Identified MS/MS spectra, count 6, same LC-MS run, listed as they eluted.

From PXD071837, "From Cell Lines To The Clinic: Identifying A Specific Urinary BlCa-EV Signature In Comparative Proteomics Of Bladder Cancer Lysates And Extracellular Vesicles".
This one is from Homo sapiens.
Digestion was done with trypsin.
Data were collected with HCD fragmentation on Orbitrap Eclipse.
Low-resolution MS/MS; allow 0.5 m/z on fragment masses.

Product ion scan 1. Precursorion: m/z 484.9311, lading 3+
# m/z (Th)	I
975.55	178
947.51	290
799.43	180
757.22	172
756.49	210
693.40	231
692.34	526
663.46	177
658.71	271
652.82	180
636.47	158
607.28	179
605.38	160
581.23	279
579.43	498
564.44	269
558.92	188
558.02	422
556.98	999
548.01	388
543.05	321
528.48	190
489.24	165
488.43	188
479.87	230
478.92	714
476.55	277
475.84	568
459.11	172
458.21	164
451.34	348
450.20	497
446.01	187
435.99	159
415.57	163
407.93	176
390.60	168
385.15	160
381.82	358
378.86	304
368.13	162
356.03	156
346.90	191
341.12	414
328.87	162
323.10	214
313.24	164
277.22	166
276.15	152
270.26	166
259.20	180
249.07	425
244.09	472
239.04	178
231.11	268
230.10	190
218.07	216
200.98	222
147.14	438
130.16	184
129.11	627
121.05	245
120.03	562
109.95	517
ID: HTQIRPTMFPPK
How sure: confident
Marked peaks: imm H 109.95, imm F 120.03, y1-H2O+ 129.11, y1+ 147.14, b2+ 239.04, y2+ 244.09, y3+ 341.12, parent-H2O+++ 478.92, b9++ 556.98, b10++ 605.38, b5+ 636.47, y11++ 658.71

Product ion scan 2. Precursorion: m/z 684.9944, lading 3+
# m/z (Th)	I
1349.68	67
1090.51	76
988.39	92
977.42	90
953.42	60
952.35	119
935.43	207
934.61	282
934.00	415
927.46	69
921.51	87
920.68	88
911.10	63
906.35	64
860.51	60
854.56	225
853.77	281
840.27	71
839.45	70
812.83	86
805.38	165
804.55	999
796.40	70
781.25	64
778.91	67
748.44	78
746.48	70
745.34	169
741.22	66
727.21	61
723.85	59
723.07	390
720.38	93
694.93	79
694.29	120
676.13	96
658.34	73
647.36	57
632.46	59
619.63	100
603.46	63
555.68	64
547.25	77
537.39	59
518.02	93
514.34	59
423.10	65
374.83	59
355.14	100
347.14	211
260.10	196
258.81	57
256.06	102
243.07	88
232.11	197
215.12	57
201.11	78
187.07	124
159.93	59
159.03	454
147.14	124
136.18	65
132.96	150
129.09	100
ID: SVC[Carbamidomethyl]VYGGGNRDEQIEELK
How sure: confident
Marked peaks: y1-H2O+ 129.09, imm Y 136.18, y1+ 147.14, a2+ 159.03, b2+ 187.07, y2-NH3+ 243.07, y2+ 260.10, b3+ 347.14, y4+ 518.02, y12++ 694.29, y13++ or b7+ 723.07, y14++ 804.55, y15++ 853.77, y16++ 934.00

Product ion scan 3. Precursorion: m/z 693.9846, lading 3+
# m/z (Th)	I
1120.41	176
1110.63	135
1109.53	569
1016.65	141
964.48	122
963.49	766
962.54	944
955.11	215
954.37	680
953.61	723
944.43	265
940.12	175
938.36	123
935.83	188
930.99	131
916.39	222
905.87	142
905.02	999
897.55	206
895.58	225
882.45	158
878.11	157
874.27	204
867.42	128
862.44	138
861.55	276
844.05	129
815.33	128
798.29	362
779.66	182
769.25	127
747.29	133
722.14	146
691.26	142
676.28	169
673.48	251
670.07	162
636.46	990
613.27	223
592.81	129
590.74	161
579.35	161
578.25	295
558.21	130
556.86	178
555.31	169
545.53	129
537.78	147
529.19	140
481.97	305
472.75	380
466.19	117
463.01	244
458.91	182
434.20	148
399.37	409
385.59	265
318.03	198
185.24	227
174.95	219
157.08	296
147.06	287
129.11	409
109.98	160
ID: SSPSTENMHFPSSISSQTR
How sure: fairly confident
Marked peaks: imm H 109.98, a2+ 147.06, b2-H2O+ or y1-H2O+ 157.08, b2+ or y1+ 174.95, y9++ 481.97, y10++ 555.31, y5+ 578.25, y6+ 691.26, y15++ 861.55, y16++ 905.02, y17++ or b18++ 953.61, y9+ 962.54, y10+ 1109.53, y10+ isotope 1110.63

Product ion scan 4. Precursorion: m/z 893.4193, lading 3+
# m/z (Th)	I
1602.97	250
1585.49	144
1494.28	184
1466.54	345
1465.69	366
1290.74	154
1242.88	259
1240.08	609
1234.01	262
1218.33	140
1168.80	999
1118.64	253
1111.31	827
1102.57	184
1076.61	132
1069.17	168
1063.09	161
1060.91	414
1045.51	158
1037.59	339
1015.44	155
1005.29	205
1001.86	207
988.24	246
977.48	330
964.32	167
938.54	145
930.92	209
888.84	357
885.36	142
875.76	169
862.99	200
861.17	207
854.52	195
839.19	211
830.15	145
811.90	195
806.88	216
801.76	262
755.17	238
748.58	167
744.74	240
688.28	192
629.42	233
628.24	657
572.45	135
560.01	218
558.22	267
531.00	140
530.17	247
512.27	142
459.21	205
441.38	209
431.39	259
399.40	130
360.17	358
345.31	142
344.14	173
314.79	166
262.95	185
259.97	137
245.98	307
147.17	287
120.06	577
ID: VPFDVEQNFHPEFDGYEPGEVVK
How sure: confident
Marked peaks: imm F 120.06, y1+ 147.17, y2+ 245.98, y6++ 314.79, b3+ 344.14, b4+ 459.21, b5+ 558.22, y6+ 628.24, y6+ isotope 629.42, y14++ 801.76, y15++ 875.76, y9+ 977.48, y18++ 1060.91, b9+ 1076.61, y13+ 1465.69, y13+ isotope 1466.54

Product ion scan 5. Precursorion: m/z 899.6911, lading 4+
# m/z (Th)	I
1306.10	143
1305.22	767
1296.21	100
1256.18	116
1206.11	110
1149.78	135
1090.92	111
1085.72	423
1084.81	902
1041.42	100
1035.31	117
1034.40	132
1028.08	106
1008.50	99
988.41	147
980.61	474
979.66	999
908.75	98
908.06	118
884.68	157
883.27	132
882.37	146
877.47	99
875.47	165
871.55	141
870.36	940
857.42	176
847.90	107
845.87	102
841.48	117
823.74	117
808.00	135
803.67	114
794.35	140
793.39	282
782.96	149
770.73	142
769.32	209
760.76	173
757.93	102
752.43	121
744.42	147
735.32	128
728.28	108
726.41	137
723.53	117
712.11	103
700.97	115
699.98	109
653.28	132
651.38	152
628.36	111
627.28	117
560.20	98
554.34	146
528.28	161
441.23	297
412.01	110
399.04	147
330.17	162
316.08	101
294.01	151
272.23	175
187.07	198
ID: ETGEESEIIPTLEPLPPHEVPGHQSVFMNEPR
How sure: fairly confident
Marked peaks: y2+ 272.23, b5-H2O+ 528.28, y9++ 554.34, y11++ 651.38, y12++ 699.98, y19+++ 723.53, b7-H2O+ 744.42, y6+ 793.39, y6+ isotope 794.35, b8-H2O+ 857.42, y23+++ 870.36, b8+ 875.47, y24+++ or b17-H2O++ 908.06, y8+ or y17++ 979.66, b9+ 988.41, y19++ 1084.81, y22++ 1256.18

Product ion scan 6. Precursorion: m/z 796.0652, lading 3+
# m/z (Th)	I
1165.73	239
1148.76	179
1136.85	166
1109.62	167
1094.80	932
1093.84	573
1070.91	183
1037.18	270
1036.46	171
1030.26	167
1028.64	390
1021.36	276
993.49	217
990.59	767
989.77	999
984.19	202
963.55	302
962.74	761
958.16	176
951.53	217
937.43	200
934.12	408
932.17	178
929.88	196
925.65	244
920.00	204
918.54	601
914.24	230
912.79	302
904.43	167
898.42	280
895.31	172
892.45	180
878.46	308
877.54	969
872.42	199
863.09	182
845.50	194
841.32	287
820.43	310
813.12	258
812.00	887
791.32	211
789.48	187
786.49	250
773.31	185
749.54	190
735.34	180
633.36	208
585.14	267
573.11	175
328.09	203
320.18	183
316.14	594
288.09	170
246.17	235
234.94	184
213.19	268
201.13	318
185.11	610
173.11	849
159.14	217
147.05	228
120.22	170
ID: SLDFGIMPDRLDTSVSC[Carbamidomethyl]FVVK
How sure: confident
Marked peaks: imm F 120.22, y1+ 147.05, a2+ 173.11, b2+ 201.13, y2+ 246.17, a3+ 288.09, b3+ 316.14, b6+ 633.36, y14++ 812.00, y15++ 877.54, y8+ or y16-NH3++ 925.65, y16++ 934.12, y17++ 962.74, b18++ 1021.36, y18++ 1036.46, b19++ 1070.91, y19++ 1093.84